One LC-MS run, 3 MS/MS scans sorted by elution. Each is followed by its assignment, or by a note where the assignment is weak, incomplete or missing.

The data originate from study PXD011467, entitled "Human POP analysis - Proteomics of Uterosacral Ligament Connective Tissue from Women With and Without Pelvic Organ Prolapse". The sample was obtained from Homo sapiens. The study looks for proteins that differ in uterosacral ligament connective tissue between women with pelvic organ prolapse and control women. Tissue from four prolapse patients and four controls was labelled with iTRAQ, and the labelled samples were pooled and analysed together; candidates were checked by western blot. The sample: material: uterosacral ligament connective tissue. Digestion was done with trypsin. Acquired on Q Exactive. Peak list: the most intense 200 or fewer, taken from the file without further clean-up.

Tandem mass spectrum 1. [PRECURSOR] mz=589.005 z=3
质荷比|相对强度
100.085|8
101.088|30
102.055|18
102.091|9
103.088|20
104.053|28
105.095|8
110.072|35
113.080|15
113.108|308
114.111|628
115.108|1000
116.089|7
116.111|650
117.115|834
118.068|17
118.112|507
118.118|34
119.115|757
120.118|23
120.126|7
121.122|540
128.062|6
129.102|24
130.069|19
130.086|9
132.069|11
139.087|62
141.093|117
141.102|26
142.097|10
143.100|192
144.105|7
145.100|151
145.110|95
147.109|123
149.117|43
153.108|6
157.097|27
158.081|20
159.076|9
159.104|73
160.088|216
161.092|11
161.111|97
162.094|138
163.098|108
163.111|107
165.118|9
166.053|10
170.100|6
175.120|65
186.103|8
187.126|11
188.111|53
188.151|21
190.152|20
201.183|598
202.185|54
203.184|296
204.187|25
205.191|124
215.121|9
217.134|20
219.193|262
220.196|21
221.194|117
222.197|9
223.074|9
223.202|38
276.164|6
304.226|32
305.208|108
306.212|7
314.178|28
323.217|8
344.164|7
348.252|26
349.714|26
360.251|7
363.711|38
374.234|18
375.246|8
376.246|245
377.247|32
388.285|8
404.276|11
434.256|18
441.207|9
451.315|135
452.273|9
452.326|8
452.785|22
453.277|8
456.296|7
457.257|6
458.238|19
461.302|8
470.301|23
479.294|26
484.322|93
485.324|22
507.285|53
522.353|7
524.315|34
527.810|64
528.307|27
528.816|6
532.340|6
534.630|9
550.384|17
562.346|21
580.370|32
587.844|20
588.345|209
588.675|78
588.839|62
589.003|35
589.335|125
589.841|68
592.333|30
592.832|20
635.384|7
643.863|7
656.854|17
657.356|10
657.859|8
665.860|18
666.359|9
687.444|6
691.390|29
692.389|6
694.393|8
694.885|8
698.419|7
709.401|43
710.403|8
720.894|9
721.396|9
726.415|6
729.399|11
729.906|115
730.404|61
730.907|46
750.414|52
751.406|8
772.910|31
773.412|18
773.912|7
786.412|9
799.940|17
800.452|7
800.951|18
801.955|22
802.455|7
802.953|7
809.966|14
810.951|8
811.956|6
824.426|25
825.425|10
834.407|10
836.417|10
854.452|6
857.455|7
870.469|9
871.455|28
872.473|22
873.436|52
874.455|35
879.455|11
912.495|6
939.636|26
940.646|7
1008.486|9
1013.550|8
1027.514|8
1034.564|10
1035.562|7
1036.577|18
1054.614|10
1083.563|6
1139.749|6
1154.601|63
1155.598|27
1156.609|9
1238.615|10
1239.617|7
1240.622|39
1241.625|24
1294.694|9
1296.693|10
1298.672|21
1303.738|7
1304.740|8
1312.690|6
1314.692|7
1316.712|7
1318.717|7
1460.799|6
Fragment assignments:
y1 +K[+304.2054]	451.315
y3 +EE	709.401
y4 +D	824.426
y6 2+ +MK[+304.2054]	694.393
b1 +[+304.2054]-A	376.246
b2 +M	507.285
b3 2+ +K[+304.2054]	470.301
b4 +D	1054.614
b4 2+	527.810
b5 2+ +E	592.333
b6 +E	1312.690
b6 2+	656.854
y2-H2O	562.346
y3-H2O	691.390
b6-H2O	1294.694
a1	348.252
a2	479.294
imm(E)	102.055
imm(M)	104.053
reporter ion	113.108
reporter ion	114.111
reporter ion	115.108
reporter ion	116.111
reporter ion	117.115
reporter ion	118.112
reporter ion	118.118
reporter ion	119.115
reporter ion	120.118
reporter ion	121.122
b1 13C	377.247
b4 2+ 13C	528.307
b5 2+ 13C	592.832
b6 2+ 13C	657.356
b6 2+ 13C2	657.859
y3-H2O 13C	692.389
y3 13C	710.403
y4 13C	825.425
Peptide: [+304.2054]-AMK[+304.2054]DEEK[+304.2054] as its M+2 isotope
Match probability: 0.90

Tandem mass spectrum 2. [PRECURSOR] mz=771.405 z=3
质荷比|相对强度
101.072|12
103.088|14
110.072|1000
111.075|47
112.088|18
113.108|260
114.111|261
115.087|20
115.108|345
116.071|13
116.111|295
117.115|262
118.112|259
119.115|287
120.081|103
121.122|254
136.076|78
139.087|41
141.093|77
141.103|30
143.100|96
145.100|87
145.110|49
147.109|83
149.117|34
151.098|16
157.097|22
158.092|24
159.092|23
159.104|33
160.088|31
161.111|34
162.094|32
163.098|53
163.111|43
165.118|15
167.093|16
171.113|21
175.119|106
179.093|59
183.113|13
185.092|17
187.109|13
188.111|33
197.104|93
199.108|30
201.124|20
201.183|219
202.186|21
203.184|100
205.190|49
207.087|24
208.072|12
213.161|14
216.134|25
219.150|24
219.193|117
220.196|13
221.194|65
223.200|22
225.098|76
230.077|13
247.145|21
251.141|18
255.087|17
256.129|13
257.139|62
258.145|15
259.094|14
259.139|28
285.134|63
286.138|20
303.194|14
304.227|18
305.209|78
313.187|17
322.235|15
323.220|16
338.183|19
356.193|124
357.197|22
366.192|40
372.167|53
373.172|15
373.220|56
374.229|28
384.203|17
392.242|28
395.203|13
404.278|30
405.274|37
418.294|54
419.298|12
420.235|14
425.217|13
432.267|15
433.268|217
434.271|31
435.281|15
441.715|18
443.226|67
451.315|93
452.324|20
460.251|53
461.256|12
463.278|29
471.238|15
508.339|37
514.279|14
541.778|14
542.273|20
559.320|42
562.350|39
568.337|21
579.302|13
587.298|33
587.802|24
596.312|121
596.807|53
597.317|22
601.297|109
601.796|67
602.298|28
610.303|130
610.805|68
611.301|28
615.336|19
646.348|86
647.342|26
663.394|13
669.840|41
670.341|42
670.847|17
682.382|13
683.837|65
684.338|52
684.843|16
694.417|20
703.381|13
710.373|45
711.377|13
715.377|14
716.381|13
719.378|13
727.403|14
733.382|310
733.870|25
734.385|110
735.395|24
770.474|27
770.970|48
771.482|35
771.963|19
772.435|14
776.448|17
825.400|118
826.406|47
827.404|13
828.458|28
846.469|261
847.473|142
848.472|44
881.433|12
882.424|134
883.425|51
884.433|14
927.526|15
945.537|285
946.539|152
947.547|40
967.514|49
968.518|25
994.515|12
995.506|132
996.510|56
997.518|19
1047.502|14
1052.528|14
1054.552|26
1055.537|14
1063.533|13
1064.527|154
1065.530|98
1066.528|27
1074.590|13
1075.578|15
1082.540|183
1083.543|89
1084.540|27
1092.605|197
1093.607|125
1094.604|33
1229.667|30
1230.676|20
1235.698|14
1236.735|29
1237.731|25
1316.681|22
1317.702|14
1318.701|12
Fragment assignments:
y1 +R	175.119
y3 +PT	373.220
y4 +S	460.251
y5 +V	559.320
y6 +S	646.348
y7 +S	733.382
y8 +I	846.469
y9 +V	945.537
y10 +F	1092.605
y11 +H	1229.667
y11 2+	615.336
y12 +S	1316.681
b1 +[+304.2054]-Q	433.268
b3 +YN	710.373
b4 +D	825.400
b5 +G	882.424
b6 +L	995.506
b7 +S	1082.540
b8 2+ +H	610.303
b9 2+ +F	683.837
y1-NH3	158.092
y2-NH3	259.139
y3-NH3	356.193
y4-NH3	443.226
y7-H2O	715.377
y8-H2O	828.458
y9-H2O	927.526
y10-H2O	1074.590
y10-NH3	1075.578
b2-NH3	579.302
b7-H2O	1064.527
b8-H2O 2+	601.297
a1	405.274
a2	568.337
a3	682.382
a6	967.514
a7	1054.552
internal SP-CO	157.097
internal GL	171.113
internal LS-H2O	183.113
internal SP	185.092
internal SV	187.109
internal SH-CO	197.104
internal PT	199.108
internal LS	201.124
internal SH-H2O	207.087
internal VI	213.161
internal FV-CO	219.150
internal SH	225.098
internal ND	230.077
internal FV	247.145
internal HF-CO	257.139
internal GLS	258.145
internal HF	285.134
internal DGL	286.138
internal LSH	338.183
internal SHF	372.167
internal DGLS	373.172
internal HFV	384.203
internal GLSH	395.203
internal SHFV	471.238
imm(Q)	101.072
imm(H)	110.072
imm(R-NH3)	112.088
imm(Y)	136.076
reporter ion	113.108
reporter ion	114.111
reporter ion	115.108
reporter ion	116.111
reporter ion	117.115
reporter ion	118.112
reporter ion	119.115
reporter ion	121.122
imm(H) 13C	111.075
y3-NH3 13C	357.197
b1 13C	434.271
y4 13C	461.256
b8-H2O 2+ 13C	601.796
b8-H2O 2+ 13C2	602.298
b8 2+ 13C	610.805
b8 2+ 13C2	611.301
b9 2+ 13C	684.338
b9 2+ 13C2	684.843
b3 13C	711.377
y7-H2O 13C	716.381
y7 13C	734.385
y7 13C2	735.395
b4 13C	826.406
b4 13C2	827.404
y8 13C	847.473
y8 13C2	848.472
b5 13C	883.425
b5 13C2	884.433
y9 13C	946.539
y9 13C2	947.547
a6 13C	968.518
b6 13C	996.510
b6 13C2	997.518
b7-H2O 13C	1065.530
b7-H2O 13C2	1066.528
b7 13C	1083.543
b7 13C2	1084.540
y10 13C	1093.607
y10 13C2	1094.604
y11 13C	1230.676
Peptide: [+304.2054]-QYNDGLSHFVISSVSPTR as its M+1 isotope
Match probability: 0.99

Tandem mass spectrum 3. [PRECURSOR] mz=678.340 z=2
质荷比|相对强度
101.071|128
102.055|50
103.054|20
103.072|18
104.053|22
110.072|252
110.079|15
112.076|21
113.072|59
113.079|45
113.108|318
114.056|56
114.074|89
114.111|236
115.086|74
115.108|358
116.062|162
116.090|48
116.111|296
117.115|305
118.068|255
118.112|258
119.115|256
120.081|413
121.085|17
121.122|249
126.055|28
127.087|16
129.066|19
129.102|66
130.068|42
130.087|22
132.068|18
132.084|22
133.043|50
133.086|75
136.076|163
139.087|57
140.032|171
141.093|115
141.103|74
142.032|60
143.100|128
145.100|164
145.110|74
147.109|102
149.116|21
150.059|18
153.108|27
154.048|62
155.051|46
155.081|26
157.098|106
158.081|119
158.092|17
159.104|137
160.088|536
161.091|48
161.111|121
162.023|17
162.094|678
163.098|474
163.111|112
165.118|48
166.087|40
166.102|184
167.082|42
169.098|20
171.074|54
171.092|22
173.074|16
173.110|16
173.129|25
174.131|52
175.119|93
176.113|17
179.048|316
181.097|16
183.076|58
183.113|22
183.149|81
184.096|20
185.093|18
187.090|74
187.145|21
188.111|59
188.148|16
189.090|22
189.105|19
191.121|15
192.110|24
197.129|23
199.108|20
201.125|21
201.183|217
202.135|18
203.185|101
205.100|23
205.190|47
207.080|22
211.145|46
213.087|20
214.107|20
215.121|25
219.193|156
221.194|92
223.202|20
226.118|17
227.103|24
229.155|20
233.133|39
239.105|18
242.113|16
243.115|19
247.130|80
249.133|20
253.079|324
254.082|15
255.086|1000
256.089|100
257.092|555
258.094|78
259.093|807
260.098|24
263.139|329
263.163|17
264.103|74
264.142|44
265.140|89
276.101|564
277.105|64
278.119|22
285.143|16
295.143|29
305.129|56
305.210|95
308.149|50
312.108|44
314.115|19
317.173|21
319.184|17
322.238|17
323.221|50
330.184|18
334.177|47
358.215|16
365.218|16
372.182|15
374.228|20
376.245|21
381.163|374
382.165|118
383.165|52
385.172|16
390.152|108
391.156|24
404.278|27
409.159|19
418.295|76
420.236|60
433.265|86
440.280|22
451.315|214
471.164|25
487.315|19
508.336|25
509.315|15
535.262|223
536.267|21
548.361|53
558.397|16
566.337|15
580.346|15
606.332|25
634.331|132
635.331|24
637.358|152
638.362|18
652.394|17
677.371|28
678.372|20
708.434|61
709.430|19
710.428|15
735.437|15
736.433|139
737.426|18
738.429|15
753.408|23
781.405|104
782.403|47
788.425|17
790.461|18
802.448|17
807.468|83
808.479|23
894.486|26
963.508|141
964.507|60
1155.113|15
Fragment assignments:
y1 +C[+57.0215]	179.048
y2 +P	276.101
b1 +[+304.2054]-D	420.236
b2 +D	535.262
b3 +V	634.331
b4 +F	781.405
b5 +L	894.486
b6-H2O	963.508
a3	606.332
a4	753.408
imm(C(cam))	133.043
cleaved tag	305.210
reporter ion	113.108
reporter ion	114.111
reporter ion	115.108
reporter ion	116.111
reporter ion	117.115
reporter ion	118.112
reporter ion	119.115
reporter ion	121.122
y2 13C	277.105
b2 13C	536.267
b3 13C	635.331
b4 13C	782.403
b6-H2O 13C	964.507
Peptide: [+304.2054]-DDVFLSVPC[+57.0215]
Match probability: 0.65